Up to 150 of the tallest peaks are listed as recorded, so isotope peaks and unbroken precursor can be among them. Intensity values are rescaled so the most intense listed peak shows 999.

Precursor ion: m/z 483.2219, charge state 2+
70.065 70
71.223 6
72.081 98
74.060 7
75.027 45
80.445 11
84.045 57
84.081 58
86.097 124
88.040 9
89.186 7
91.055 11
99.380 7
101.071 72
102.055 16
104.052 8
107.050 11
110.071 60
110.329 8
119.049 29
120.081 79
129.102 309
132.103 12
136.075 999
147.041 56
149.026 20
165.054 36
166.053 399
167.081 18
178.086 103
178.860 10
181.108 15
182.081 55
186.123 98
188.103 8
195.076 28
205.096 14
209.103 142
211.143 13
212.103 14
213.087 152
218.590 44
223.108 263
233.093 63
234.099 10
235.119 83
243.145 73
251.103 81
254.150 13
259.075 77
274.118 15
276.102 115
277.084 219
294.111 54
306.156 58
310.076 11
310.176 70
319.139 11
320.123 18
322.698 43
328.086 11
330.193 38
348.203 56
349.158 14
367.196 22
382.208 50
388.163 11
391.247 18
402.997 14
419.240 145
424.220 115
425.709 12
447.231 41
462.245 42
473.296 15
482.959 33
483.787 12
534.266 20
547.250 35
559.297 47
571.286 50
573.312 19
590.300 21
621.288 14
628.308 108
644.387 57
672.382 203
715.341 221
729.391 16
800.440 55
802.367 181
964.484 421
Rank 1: YSSGFGGKY
Match probability: 99%
Could also be: none
PTMs: none | Precursor error: +0.2 ppm | Share of listed intensity explained: 37% | Bonds covered: 8 of 8 | From protein: Src substrate cortactin (CTTN, Q14247) | Measured neutral mass: 964.429 Da | Residues the ladder does not order: none
Ion assignments: Imm-K-NH3 (84.081); Imm-F (120.081); Imm-Y (136.075); y1 (182.081); a2 (223.108); b2-H2O (233.093); b2-H2O 13C (234.099); int(GGK) (243.145); b2 (251.103); y2 (310.176); int(GFGG) (319.139); b3-H2O (320.123); y3 (367.196); y4 (424.220); y5 (571.286); y6 (628.308); y7 (715.341); y8 (802.367)

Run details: The sample was obtained from Homo sapiens. Sample conditions: extract: MHC class I immunoprecipitated peptides. No enzymatic digestion preceded the measurement of these peptides. Instrument used: orbitrap.